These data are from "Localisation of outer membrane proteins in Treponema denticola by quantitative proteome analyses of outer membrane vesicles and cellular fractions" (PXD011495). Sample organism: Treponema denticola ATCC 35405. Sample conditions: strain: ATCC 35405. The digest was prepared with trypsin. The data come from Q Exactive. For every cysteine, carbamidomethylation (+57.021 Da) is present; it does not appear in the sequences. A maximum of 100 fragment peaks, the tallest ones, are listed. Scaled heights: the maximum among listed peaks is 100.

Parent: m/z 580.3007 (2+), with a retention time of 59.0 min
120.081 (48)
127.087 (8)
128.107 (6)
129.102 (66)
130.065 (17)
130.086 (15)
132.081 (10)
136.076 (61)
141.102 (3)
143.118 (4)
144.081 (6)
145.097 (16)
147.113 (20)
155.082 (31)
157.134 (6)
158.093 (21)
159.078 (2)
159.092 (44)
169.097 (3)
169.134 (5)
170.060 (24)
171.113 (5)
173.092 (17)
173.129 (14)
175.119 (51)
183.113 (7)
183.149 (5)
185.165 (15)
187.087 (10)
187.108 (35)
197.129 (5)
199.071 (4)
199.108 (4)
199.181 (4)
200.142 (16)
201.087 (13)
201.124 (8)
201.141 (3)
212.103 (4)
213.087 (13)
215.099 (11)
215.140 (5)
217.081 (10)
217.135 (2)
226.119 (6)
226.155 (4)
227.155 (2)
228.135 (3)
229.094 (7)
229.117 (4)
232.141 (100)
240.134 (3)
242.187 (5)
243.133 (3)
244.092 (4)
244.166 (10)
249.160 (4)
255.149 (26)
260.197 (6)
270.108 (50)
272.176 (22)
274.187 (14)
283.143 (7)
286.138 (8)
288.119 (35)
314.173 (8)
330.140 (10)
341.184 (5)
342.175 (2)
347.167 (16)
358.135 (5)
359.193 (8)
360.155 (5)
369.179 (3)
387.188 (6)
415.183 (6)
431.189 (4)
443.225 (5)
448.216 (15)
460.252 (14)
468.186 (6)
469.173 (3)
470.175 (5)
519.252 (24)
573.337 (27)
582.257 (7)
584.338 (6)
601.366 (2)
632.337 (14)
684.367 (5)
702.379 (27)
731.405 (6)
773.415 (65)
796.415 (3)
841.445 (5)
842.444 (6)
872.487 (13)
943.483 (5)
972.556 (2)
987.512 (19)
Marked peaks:
145.097 a2
155.082 b2-H2O
158.093 y1-NH3
173.092 b2
175.119 y1
232.141 y2
270.108 b3-H2O
286.138 int(DVA)
288.119 b3
314.173 int(AEI)
330.140 y3-NH3
347.167 y3
359.193 a4
369.179 b4-H2O
387.188 b4
415.183 int(DVAE)
443.225 y4-NH3
460.252 y4
573.337 y5
684.367 y6-H2O
702.379 y6
773.415 y7
872.487 y8
987.512 y9
Top hit: ATDVAEIIDGR
Reliability: 99%
PTMs: none | Calculated mass: 1158.5881 Da | Precursor error: -1.1 ppm | Share of listed intensity explained: 41% | Backbone bonds with an ion: 9 of 10 | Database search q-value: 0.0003 | Protein match: Methyl-accepting chemotaxis protein (TDE_0178, Q73RB3) | Location: 50-60 | Taxon: Treponema denticola | Precursor neutral mass: 1158.587 Da | Order not shown by the fragments: A1-T2
Likely interfering peptide: LKEVNPDFYLATGDR, charge 3, m/z 579.97; its peaks: b2 242.187, y4 448.216, y5 519.252, b5 584.338, y6 632.337, b7 796.415, b8 943.483